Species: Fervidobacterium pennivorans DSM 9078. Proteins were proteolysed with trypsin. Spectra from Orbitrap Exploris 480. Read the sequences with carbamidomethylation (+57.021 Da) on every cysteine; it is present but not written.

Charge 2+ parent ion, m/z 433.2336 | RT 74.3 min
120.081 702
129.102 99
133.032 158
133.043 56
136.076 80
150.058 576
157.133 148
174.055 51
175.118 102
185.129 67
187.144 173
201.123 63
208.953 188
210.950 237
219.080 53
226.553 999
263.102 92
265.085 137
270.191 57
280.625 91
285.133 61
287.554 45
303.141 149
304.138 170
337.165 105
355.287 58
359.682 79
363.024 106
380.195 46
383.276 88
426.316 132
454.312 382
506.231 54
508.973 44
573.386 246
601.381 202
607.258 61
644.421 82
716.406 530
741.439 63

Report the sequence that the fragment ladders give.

For the precursor at m/z 433.2336 in charge state 2+, the neutral mass is 864.453 Da.

b series, N-terminal residue first, counted from a proton (1.007):
b2 270.191: +269.184 = perhaps L/I + R (order unknown)
b3 383.276: +113.085 = L/I
b4 454.312: +71.036 = A
b5 601.381: +147.069 = F
b6 716.406: +115.025 = D
MH+ less water exceeds the last b ion by 131.04, corresponding to M

Putting the steps together: <gap 269.184>LAFDM. This is not a full sequence. Leu and Ile weigh the same, so both are written L.

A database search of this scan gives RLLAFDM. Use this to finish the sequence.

RL weighs 269.185, for the gap of 269.184.
Peptide mass: 864.453 Da (calculated).

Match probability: 95%
Fragment matches: {"immonium F": 120.081, "y1": 150.058, "y2": 265.085, "b2": 270.191, "b3": 383.276, "a4": 426.316, "b4": 454.312, "a5": 573.386, "b5": 601.381, "b6": 716.406}